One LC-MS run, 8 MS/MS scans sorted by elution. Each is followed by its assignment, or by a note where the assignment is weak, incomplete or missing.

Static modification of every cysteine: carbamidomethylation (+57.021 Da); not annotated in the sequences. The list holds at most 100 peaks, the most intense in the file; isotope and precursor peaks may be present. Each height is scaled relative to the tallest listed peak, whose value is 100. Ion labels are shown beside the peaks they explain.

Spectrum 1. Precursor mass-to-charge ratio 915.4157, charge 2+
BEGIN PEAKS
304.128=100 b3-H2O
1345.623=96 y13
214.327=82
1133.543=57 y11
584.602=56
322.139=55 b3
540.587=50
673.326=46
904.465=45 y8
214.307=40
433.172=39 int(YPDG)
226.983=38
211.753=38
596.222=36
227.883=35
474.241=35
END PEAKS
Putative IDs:
1. SSFYPDGGDQETAK(ac)TGK 60%
2. SSFYPDGGDQETAKTGK(ac) 25%
Too few site-determining ions to place the modification firmly.
Organism: Homo sapiens

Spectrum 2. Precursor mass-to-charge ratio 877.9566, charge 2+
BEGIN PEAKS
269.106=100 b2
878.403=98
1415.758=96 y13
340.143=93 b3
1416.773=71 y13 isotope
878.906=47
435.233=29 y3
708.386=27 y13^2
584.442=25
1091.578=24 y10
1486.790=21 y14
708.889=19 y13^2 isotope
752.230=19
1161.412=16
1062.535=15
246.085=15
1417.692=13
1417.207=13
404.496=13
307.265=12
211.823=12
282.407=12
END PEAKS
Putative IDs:
1. MHAPGK(ac)GLSQSALPYR 90%
Modified residues: acetylation on K6 | Share of listed intensity explained: 61% | Cleavages seen: 4 of 15 | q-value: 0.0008 | Organism: Homo sapiens

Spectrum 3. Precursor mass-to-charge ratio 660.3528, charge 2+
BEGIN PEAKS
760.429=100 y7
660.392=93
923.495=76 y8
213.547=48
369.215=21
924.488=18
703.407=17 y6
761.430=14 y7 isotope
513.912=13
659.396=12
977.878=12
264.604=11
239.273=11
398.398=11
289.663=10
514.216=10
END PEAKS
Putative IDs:
1. (pyro)-QSVVYGGK(ac)STIR 90%
Modified residues: cyclisation to pyroglutamate on the N-terminus and acetylation on K8 | Share of listed intensity explained: 43% | Cleavages seen: 3 of 11 | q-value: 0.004 | Organism: Homo sapiens

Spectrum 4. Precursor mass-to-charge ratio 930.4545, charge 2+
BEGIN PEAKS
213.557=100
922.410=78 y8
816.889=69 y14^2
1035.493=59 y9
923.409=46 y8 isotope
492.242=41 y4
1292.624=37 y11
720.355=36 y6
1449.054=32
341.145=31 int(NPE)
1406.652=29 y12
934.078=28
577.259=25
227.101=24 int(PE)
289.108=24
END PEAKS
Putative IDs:
1. INPENSK(ac)LSDLDSETR 90%
Modified residues: acetylation on K7 | Share of listed intensity explained: 68% | Cleavages seen: 7 of 15 | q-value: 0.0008 | Organism: Homo sapiens

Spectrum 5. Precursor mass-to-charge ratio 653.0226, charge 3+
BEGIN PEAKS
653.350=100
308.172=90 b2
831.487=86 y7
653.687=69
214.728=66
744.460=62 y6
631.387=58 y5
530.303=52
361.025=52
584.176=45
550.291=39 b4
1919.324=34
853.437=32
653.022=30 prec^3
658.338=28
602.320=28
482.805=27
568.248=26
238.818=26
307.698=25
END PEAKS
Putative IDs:
1. K(ac)HLEINPDHSIIETLR 90%
Modified residues: acetylation on K1 | Share of listed intensity explained: 37% | Cleavages seen: 5 of 15 | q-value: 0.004 | Organism: Homo sapiens

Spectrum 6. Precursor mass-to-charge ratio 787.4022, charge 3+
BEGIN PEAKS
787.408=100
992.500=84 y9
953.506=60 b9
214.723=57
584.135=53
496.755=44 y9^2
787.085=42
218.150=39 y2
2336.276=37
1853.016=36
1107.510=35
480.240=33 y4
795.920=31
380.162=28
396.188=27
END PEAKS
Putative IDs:
1. LIGDAAK(ac)NQVAMNPTNTVFDAK 50%
2. (ac)-LIGDAAKNQVAMNPTNTVFDAK 10%
Too few site-determining ions to place the modification firmly.

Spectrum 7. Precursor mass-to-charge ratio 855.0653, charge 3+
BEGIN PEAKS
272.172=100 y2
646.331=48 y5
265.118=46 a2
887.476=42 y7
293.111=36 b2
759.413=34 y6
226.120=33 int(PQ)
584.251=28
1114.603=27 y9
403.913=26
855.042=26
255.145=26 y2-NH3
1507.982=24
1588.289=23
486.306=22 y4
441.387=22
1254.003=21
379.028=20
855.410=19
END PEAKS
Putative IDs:
1. YEFSPQTLCCYGK(ac)QLCTIPR 90%
Modified residues: acetylation on K13 | Share of listed intensity explained: 66% | Cleavages seen: 7 of 19 | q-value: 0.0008 | Organism: Homo sapiens

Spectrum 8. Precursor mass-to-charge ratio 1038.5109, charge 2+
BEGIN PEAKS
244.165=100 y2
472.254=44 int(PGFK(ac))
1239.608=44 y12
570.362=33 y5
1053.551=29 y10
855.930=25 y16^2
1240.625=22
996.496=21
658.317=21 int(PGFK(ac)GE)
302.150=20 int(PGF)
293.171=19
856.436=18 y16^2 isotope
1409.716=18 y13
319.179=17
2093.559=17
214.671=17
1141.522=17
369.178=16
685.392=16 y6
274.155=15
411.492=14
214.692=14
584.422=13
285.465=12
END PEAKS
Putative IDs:
1. FSMPGFK(ac)GEGPDVDVNLPK 90%
Modified residues: acetylation on K7 | Share of listed intensity explained: 63% | Cleavages seen: 7 of 18 | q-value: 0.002 | Organism: Homo sapiens

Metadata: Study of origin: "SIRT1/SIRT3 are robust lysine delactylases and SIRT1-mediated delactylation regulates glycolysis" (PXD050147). The sample analysed here came from Homo sapiens. The study asks whether the sirtuins SIRT1 and SIRT3 remove lysine lactylation (Kla) and which proteins they target. Proteins from wild-type, SIRT1 knockout and SIRT3 knockout HepG2 cells were digested, and lactylated or acetylated peptides were enriched with pan-specific antibodies and quantified. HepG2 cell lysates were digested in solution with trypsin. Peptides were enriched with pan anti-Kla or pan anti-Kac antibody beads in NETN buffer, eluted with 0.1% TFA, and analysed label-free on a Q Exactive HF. Sample details: strain: HepG2; material: cells; health: hepatoblastoma; genotype: wild type; extract: lysine acetylation peptide enrichment (pan anti-Kac). Digestion of the proteins employed trypsin. Instrument and fragmentation method: Q Exactive HF, HCD.